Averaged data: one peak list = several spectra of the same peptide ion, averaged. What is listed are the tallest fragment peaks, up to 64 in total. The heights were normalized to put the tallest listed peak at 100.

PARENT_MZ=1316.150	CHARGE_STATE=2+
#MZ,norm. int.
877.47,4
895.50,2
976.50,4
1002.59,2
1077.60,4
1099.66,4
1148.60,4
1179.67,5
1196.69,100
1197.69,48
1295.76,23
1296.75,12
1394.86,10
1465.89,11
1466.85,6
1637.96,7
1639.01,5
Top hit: EEWFSDTVTAAVVPPNIDSAEVVR (0.90)
PTMs: none; Monoisotopic mass: 2630.2864 Da; Matched intensity: 100%
What each peak is: {"b7-H2O": 877.47, "b7": 895.50, "b8-H2O": 976.50, "y9": 1002.59, "b9-H2O": 1077.60, "y10": 1099.66, "b10-H2O": 1148.60, "y11-NH3": 1179.67, "y11": 1196.69, "y11 13C": 1197.69, "y12": 1295.76, "y12 13C": 1296.75, "y13": 1394.86, "y14": 1465.89, "y14 13C": 1466.85, "y16": 1637.96, "y16 13C": 1639.01}

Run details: Sample source (organism): Zea mays. Fragmentation: HCD. Fragment m/z values are accurate only to about 0.5.